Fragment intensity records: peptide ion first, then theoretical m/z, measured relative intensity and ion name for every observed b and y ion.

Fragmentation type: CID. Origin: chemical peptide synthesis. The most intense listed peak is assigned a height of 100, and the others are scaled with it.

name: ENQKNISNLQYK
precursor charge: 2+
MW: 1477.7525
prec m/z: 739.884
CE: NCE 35
244.0928/4 b2
310.1761/21 y2
372.1514/4 b3
438.2347/14 y3
464.7278/12 b8^2+
500.2463/2 b4
521.2698/2 b9^2+
551.3188/28 y4
554.3115/9 y9^2+
585.2991/2 b10^2+
614.2892/21 b5
618.3408/9 y10^2+
665.3617/28 y5
666.8307/10 b11^2+
675.3622/33 y11^2+
727.3734/18 b6
752.3937/70 y6
814.4053/2 b7
865.4778/35 y7
928.4483/18 b8
979.5208/100 y8
1041.5323/6 b9
1107.6157/26 y9
1169.5909/7 b10
1235.6743/2 y10
1332.6543/5 b11

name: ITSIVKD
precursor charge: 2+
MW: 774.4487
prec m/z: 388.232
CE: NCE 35
134.0448/4 y1
215.1390/41 b2
262.1397/4 y2
321.7129/8 b6^2+
331.6896/1 y6^2+
361.2082/10 y3
415.2551/2 b4
474.2922/6 y4
514.3235/7 b5
561.3243/100 y5
642.4185/9 b6
662.3719/14 y6

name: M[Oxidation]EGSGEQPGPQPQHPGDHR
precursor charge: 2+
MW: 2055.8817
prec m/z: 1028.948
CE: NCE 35
312.1779/94 y2
421.1388/5 b4
427.2048/1 y3
484.2263/5 y4
581.2791/81 y5
607.2028/10 b6
661.8210/14 y12^2+
718.3380/40 y6
735.2614/14 b7
738.8123/2 b14^2+
787.3386/3 b15^2+
818.8824/6 y15^2+
846.3965/5 y7
890.9091/62 y17^2+
943.4493/74 y8
955.4304/2 y18^2+
1114.4470/31 b11
1168.5607/13 y10
1225.5822/5 y11
1322.6349/100 y12
1450.6935/7 y13
1476.6172/35 b14
1630.6914/1 b16
1745.7184/95 b17
1882.7773/8 b18

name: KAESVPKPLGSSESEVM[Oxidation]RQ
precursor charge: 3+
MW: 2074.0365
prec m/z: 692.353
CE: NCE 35
258.1448/3 b5^2+
303.1775/5 y2
329.1819/5 b3
339.6656/2 y5^2+
416.2140/3 b4
447.7029/2 y7^2+
450.2129/8 y3
475.7871/3 b9^2+
504.2979/3 b10^2+
515.2824/38 b5
534.7349/3 y9^2+
547.8138/3 b11^2+
549.2814/13 y4
563.2457/8 y10^2+
591.3299/5 b12^2+
612.3351/5 b6
619.7877/22 y11^2+
655.8512/20 b13^2+
668.3141/42 y12^2+
678.3239/22 y5
699.3672/3 b14^2+
732.3616/5 y13^2+
740.4301/17 b7
763.8885/8 b15^2+
765.3560/28 y6
780.8879/80 y14^2+
813.4227/10 b16^2+
830.4222/13 y15^2+
837.4828/2 b8
873.9382/35 y16^2+
886.9404/3 b17^2+
894.3986/12 y7
938.4595/42 y17^2+
950.5670/5 b9
964.9910/22 b18^2+
973.9780/100 y18^2+
981.4306/12 y8
1007.5884/2 b10
1068.4626/7 y9
1125.4841/15 y10
1238.5681/7 y11
1335.6208/10 y12

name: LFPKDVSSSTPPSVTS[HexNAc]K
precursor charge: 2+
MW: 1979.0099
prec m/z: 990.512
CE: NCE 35
437.2242/1 y2
538.2719/4 y3
601.3344/9 b5
628.8297/1 b12^2+
637.3403/1 y4
700.4028/21 b6
772.4037/2 b15^2+
787.4349/73 b7
821.4251/3 y6
860.4360/100 y15^2+
874.4669/11 b8
917.4595/2 b16^2+
918.4778/61 y7
933.9702/3 y16^2+
961.4989/10 b9
1019.5255/7 y8
1062.5466/69 b10
1106.5576/6 y9
1159.5994/3 b11
1193.5896/8 y10
1280.6216/17 y11
1343.6842/3 b13
1379.6901/6 y12
1442.7526/18 b14
1494.7169/11 y13
1543.8003/4 b15
1622.8119/1 y14
1719.8647/3 y15

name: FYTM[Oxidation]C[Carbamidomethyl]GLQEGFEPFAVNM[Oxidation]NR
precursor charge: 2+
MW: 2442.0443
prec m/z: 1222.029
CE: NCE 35
436.1973/2 y3
550.2402/18 y4
649.3086/8 y5
719.2527/1 b5
720.3458/15 y6
776.2742/2 b6
867.4141/1 y7
889.3583/5 b7
942.9220/2 y16^2+
964.4669/100 y8
1016.4397/5 y17^2+
1017.4169/9 b8
1066.9635/11 y18^2+
1093.5095/38 y9
1146.4595/16 b9
1148.4952/3 y19^2+
1203.4810/14 b10
1240.5779/6 y10
1297.5994/37 y11
1350.5493/14 b11
1426.6420/24 y12
1479.5919/44 b12
1554.7006/16 y13
1667.7847/3 y14
1723.7131/11 b14
1724.8060/9 y15
1794.7502/7 b15
1884.8367/4 y16
1893.8186/18 b16

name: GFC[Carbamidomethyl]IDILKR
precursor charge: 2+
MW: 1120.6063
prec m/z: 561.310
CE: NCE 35
175.1190/7 y1
205.0972/6 b2
303.2139/11 y2
365.1278/35 b3
416.2980/19 y3
459.2655/100 y7^2+
474.2546/1 b8^2+
478.2119/3 b4
529.3820/38 y4
532.7997/15 y8^2+
593.2388/6 b5
644.4090/75 y5
706.3229/7 b6
757.4930/62 y6
819.4069/7 b7
917.5237/32 y7

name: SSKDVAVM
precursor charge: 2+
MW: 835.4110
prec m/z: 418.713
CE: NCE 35
150.0583/35 y1
175.0713/2 b2
249.1267/10 y2
294.6530/2 b6^2+
320.1638/3 y3
344.1872/13 b7^2+
517.2617/5 b5
534.2592/1 y5
588.2988/22 b6
662.3542/5 y6
687.3672/100 b7

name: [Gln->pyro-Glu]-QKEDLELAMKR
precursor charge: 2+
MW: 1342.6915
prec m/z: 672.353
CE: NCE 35
240.1343/18 b2
303.2139/11 y2
309.6914/2 y5^2+
369.1768/17 b3
374.2127/2 y6^2+
420.2109/5 b7^2+
430.7548/4 y7^2+
434.2544/36 y3
484.2038/58 b4
488.2682/8 y8^2+
505.2915/71 y4
552.7896/19 y9^2+
585.2972/1 b10^2+
597.2878/17 b5
616.8370/4 y10^2+
618.3755/96 y5
726.3304/16 b6
747.4182/94 y6
839.4146/14 b7
860.5023/100 y7
910.4517/11 b8
975.5292/35 y8
1041.4921/9 b9
1104.5718/17 y9
1169.5870/13 b10

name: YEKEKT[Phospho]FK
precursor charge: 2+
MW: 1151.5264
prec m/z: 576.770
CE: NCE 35
293.1132/15 b2
294.1812/22 y2
302.1487/3 y4^2+
339.6765/1 b5^2+
366.6700/1 y5^2+
421.2082/14 b3
430.7175/26 y6^2+
475.1952/19 y3
495.2388/8 y7^2+
503.7177/11 b7^2+
550.2507/41 b4
603.2902/7 y4
678.3457/100 b5
732.3328/10 y5
859.3597/3 b6
860.4277/15 y6
989.4703/1 y7
1006.4282/10 b7

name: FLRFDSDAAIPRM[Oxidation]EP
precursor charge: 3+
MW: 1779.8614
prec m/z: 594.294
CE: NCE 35
323.1549/11 y5^2+
379.6969/7 y6^2+
415.2155/2 y7^2+
450.7340/1 y8^2+
476.7298/3 b8^2+
512.2484/27 b9^2+
548.2497/1 y4
568.7904/61 b10^2+
645.3025/100 y5
679.3562/1 b5
758.3865/8 y6
768.8850/3 b13^2+
829.4236/3 y7
833.4063/32 b14^2+
881.4152/1 b7
952.4523/2 b8
1023.4894/27 b9
1136.5735/5 b10

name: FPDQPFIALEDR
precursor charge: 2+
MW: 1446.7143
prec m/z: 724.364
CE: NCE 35
245.1284/2 b2
290.1459/5 y2
360.1554/6 b3
419.1885/5 y3
480.7611/3 y8^2+
488.2140/17 b4
532.2725/7 y4
585.2667/2 b5
603.3097/21 y5
650.8303/26 y11^2+
716.3937/8 y6
845.4192/5 b7
863.4622/7 y7
916.4564/2 b8
960.5149/100 y8
1029.5404/2 b9
1088.5735/10 y9
1158.5830/5 b10
1203.6005/15 y10
1273.6100/5 b11